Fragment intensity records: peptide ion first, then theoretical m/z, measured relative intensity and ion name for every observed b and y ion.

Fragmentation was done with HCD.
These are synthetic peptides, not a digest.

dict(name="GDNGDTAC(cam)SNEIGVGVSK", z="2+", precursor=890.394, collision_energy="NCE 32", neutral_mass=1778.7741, ms2=[(147.113,13,"y1"),(173.056,7,"b2"),(234.145,66,"y2"),(287.099,15,"b3"),(333.213,10,"y3"),(344.120,8,"b4"),(390.235,94,"y4"),(459.147,7,"b5"),(489.303,20,"y5"),(546.325,100,"y6"),(560.195,6,"b6"),(575.282,2,"y11^2"),(631.232,9,"b7"),(659.409,35,"y7"),(788.451,13,"y8"),(791.262,3,"b8"),(902.494,14,"y9"),(989.526,38,"y10"),(1149.557,49,"y11"),(1220.594,29,"y12"),(1321.642,18,"y13"),(1436.669,5,"y14"),(1493.690,5,"y15")])

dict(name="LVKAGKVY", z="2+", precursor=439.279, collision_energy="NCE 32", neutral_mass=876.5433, ms2=[(182.081,48,"y1"),(213.160,23,"b2"),(281.150,11,"y2"),(299.208,4,"b6^2"),(333.203,49,"y6^2"),(341.255,2,"b3"),(348.742,4,"b7^2"),(382.737,12,"y7^2"),(409.245,6,"y3"),(412.292,11,"b4"),(466.266,7,"y4"),(469.313,4,"b5"),(537.303,44,"y5"),(597.408,14,"b6"),(665.398,100,"y6"),(696.477,8,"b7"),(764.466,16,"y7")])

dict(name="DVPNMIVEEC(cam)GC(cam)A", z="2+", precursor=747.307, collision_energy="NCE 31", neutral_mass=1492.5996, ms2=[(215.103,18,"b2"),(250.086,96,"y2"),(307.107,27,"y3"),(426.198,16,"b4"),(467.138,100,"y4"),(557.239,69,"b5"),(596.180,29,"y5"),(670.323,64,"b6"),(725.223,21,"y6"),(769.391,18,"b7"),(824.291,31,"y7"),(937.375,7,"y8"),(1279.512,7,"y11")])

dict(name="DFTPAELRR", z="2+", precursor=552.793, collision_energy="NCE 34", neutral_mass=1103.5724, ms2=[(175.119,37,"y1"),(263.103,46,"b2"),(331.220,2,"y2"),(364.150,9,"b3"),(371.222,83,"y6^2"),(421.746,24,"y7^2"),(444.304,6,"y3"),(495.280,100,"y8^2"),(573.347,2,"y4"),(644.384,6,"y5"),(741.437,44,"y6"),(842.484,6,"y7"),(930.468,6,"b8")])

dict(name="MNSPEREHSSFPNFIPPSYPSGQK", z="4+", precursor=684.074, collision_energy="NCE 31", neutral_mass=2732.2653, ms2=[(147.113,10,"y1"),(246.091,3,"b2"),(275.171,3,"y2"),(332.193,2,"y3"),(333.123,3,"b3"),(432.217,15,"y8^2"),(480.743,100,"y9^2"),(491.214,5,"b8^2"),(516.278,22,"y5"),(578.246,6,"b10^2"),(651.780,26,"b11^2"),(667.841,3,"y12^2"),(679.341,9,"y6"),(700.307,7,"b12^2"),(757.328,97,"b13^2"),(766.373,18,"y7"),(830.862,67,"b14^2"),(844.362,4,"b7"),(863.426,32,"y8"),(887.404,9,"b15^2"),(945.463,3,"y17^2"),(960.479,93,"y9"),(981.421,6,"b8"),(1302.553,17,"b11")])